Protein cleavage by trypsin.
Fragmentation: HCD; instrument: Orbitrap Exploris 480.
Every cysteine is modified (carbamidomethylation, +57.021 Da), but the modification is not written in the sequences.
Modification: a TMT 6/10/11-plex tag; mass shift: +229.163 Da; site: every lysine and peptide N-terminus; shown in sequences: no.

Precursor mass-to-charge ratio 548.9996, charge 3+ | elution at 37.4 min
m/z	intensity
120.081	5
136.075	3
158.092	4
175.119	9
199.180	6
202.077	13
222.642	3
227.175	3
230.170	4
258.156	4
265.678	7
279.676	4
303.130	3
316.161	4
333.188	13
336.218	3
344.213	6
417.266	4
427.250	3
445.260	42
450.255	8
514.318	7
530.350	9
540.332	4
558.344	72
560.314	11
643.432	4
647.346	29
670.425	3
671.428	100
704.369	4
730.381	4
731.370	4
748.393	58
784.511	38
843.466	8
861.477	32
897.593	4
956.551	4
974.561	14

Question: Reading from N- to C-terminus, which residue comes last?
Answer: Arginine, written R.

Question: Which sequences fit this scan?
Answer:
1. NTIIILTSNIGTR, probability 0.99

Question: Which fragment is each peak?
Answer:
- 671.428: b4+
- 558.344: b3+
- 748.393: y7+
- 445.260: b2+
- 784.511: b5+
- 861.477: y8+
- 647.346: y6+
- 974.561: y9+
- 333.188: y3+
- 560.314: y5+
- 175.119: y1+
- 530.350: a3+
- 843.466: y8-H2O+
- 199.180: internal II-CO
- 344.213: b1+
- 258.156: y2-H2O+
- 956.551: y9-H2O+
- 897.593: b6+
- 540.332: b3-H2O+
- 643.432: a4+
- 730.381: y7-H2O+
- 230.170: tag ion
- 316.161: y3-NH3+
- 417.266: a2+
- 158.092: y1-NH3+
- 731.370: y7-NH3+
- 227.175: internal II
- 427.250: b2-H2O+
- 303.130: internal TSN

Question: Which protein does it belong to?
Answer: ATP-dependent Clp protease ATP-binding subunit (EG352_15105, A0AAD1DXE3, Chryseobacterium indologenes), residues 673 to 685; the same sequence is also encoded elsewhere (other genes: 4).